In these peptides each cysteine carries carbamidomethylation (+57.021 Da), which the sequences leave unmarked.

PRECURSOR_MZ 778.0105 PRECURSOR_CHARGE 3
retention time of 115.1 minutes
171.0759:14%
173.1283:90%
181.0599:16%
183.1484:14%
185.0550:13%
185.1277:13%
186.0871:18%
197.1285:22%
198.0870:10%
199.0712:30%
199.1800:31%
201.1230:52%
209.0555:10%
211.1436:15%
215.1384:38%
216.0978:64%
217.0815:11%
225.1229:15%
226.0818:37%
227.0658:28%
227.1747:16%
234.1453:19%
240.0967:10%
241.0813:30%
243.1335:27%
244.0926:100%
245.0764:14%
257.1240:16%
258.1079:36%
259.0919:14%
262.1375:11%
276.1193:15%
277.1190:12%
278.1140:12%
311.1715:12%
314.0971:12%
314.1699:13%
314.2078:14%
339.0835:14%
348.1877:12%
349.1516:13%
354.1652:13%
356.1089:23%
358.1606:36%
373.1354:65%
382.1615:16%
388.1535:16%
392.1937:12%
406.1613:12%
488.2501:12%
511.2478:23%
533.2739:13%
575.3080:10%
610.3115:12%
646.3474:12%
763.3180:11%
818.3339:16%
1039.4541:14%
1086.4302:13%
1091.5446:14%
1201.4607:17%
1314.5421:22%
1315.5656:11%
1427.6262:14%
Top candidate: NEELAANYLLDHMHEFEEQ
Estimated confidence: good
Mods: none; Formula: C101H146N26O36S; Precursor error: -0.7 ppm; Explained intensity: 39%; Observed mass: 2331.010 Da; Order not fixed by the main ion series: N1-E2, L4-Y8, H12-M13, H14-E17, E18-Q19
What each peak is: 276.1193 is y2 +EQ | 818.3339 is y6 | 1086.4302 is y8 +HM | 1201.4607 is y9 +D | 1314.5421 is y10 +L | 1427.6262 is y11 +L | 244.0926 is b2 +NE | 373.1354 is b3 +E | 258.1079 is y2-H2O | 259.0919 is y2-NH3 | 226.0818 is b2-H2O | 227.0658 is b2-NH3 | 356.1089 is b3-NH3 | 216.0978 is a2 | 257.1240 is int. AAN | 314.1699 is int. ELA | 349.1516 is int. ANY | 388.1535 is int. EFE-H2O | 406.1613 is int. EFE

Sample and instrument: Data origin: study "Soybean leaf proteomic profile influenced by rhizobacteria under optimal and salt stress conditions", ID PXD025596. Sample species: Glycine max. Sample details: material: leaf; setting: growth chamber, vermiculite; time: 28 days after planting. The proteins were cleaved with trypsin. Mass spectrometer: Q Exactive HF.